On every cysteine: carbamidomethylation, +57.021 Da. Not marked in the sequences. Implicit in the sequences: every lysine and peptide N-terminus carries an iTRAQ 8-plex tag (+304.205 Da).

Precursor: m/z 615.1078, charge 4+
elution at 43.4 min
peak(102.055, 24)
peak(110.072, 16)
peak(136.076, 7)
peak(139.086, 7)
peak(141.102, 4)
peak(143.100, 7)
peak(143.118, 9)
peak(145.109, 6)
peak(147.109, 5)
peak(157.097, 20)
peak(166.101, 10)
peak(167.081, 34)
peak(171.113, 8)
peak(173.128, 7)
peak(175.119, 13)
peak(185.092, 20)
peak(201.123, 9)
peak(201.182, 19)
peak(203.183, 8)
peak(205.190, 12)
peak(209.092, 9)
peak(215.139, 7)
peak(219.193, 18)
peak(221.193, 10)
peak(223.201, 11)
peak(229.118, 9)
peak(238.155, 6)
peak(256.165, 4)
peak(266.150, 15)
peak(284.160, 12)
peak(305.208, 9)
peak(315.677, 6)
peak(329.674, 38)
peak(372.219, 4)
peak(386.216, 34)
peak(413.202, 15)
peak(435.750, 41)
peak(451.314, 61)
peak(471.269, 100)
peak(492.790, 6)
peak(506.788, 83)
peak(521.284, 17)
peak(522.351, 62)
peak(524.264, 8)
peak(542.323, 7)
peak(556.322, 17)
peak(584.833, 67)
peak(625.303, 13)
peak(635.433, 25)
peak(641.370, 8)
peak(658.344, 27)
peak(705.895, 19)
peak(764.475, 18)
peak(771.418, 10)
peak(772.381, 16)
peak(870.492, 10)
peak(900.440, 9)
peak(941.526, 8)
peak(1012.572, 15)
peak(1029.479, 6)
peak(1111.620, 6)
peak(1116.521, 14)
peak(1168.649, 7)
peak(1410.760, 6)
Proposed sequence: TDHIVAAVGLEPSVELAK, very high
Modifications: only the fixed ones; Theoretical neutral mass: 2456.4100 Da; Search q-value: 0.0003; Protein: Apoptosis-inducing factor 1, mitochondrial (A0A1I9J7Y8); Species: Ctenopharyngodon idella; Precursor neutral mass: 2456.402 Da
Assigned peaks:
imm E	102.055
imm H	110.072
VA-CO internal	143.118
VG internal	157.097
PS-H2O internal	167.081
VA internal	171.113
PS internal	185.092
VE-CO internal	201.123
VE internal	229.118
PSV-H2O internal	266.150
PSV internal	284.160
whole tag	305.208
b_3^2	329.674
b_4^2	386.216
EPSV internal	413.202
b_5^2	435.750
y_1	451.314
b_6^2	471.269
b_7^2	506.788
b_2	521.284
y_2	522.351
b_8^2	556.322
b_9^2	584.833
y_3	635.433
b_10^2	641.370
b_3	658.344
b_11^2	705.895
y_4	764.475
b_4	771.418
b_5	870.492
b_6	941.526
b_7	1012.572
b_8	1111.620
b_9	1168.649
b_11	1410.760

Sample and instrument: The proteins were cleaved with trypsin. Measurements were performed with Q Exactive as the instrument.